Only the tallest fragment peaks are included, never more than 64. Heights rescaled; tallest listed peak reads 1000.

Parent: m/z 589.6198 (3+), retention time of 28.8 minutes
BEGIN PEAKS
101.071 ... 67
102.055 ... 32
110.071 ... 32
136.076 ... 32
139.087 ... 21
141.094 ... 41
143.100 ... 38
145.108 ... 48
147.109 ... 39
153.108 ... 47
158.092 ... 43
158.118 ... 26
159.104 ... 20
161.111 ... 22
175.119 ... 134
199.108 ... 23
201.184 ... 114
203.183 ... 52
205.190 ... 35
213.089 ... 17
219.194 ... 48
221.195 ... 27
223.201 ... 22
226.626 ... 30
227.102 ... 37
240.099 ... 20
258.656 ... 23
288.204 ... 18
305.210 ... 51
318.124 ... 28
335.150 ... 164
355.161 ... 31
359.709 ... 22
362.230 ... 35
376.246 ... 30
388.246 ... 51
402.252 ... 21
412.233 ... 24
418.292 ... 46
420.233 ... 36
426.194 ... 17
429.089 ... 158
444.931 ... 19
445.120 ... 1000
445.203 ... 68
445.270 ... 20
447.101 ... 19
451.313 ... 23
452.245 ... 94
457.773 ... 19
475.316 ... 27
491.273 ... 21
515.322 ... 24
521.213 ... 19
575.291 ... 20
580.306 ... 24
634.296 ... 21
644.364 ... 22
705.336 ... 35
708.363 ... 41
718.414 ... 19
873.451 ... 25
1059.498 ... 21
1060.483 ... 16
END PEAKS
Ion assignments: y1 +R 175.119, y2 +C[Carbamidomethyl] 335.150, y4 +AD 521.213, y5 +L 634.296, y6 +A 705.336, y9 +PEQ 1059.498, b1 +[iTRAQ8plex]-M[Oxidation] 452.245, b2 +Q 580.306, b3 +Q 708.363, y1-NH3 158.092, y2-NH3 318.124, b3-CH4SO 644.364, imm Q 101.071, imm E 102.055, intact tag 305.210
Likeliest peptide: [iTRAQ8plex]-M[Oxidation]QQPEQALADC[Carbamidomethyl]R
Certainty: 99%
Modified residues: an iTRAQ 8-plex tag on the N-terminus, oxidation on M1 and carbamidomethylation on C11 | Elemental formula: C64[13C]7H119N22[15N]O25S2 | Monoisotopic mass: 1765.8394 Da | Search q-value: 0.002 | Measured neutral mass: 1765.838 Da

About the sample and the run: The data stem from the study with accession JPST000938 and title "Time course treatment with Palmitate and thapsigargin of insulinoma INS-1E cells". The sample derives from Rattus rattus. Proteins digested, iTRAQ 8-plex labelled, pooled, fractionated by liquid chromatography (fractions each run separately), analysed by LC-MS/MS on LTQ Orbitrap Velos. Sample conditions: material: INS-1E insulinoma cells; strain: INS-1E. Digestion was done with trypsin. MS instrument: LTQ Orbitrap Velos | fragmentation: HCD.